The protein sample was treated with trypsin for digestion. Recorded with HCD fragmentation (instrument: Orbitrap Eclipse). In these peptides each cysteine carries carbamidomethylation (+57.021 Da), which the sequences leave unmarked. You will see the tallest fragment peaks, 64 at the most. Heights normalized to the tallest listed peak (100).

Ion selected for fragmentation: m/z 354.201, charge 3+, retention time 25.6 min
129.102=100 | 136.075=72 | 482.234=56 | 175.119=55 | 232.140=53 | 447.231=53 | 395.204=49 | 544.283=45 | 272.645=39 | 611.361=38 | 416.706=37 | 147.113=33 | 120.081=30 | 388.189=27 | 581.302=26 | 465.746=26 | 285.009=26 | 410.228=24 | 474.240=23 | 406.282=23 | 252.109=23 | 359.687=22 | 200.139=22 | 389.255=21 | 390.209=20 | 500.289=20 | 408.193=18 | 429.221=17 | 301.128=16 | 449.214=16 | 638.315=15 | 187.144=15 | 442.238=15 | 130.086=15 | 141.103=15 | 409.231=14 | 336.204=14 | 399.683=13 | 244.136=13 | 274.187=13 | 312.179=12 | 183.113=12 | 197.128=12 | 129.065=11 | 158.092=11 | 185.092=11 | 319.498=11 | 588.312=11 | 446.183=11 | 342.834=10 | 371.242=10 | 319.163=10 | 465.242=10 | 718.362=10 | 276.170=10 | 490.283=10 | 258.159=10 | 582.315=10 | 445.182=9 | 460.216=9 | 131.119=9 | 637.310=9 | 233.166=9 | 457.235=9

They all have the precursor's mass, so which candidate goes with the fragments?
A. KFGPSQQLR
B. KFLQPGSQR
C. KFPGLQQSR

Final answer: B, KFLQPGSQR.

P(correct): 99%
Matched peaks: immonium F = 120.081, y1-NH3+ = 158.092, y1+ = 175.119, b2-H2O+ = 258.159, y5++ = 272.645, b2+ = 276.170, b3-H2O+ = 371.242, b3+ = 389.255, y3+ = 390.209, y4-H2O+ = 429.221, y4+ = 447.231, b4-NH3+ = 500.289, y5+ = 544.283
Another precursor seems to contribute: NLNHVSYGR, 3+, precursor 353.85. Ions: y2+ = 232.140, y3+ = 395.204, y4+ = 482.234, y5+ = 581.302, y6+ = 718.362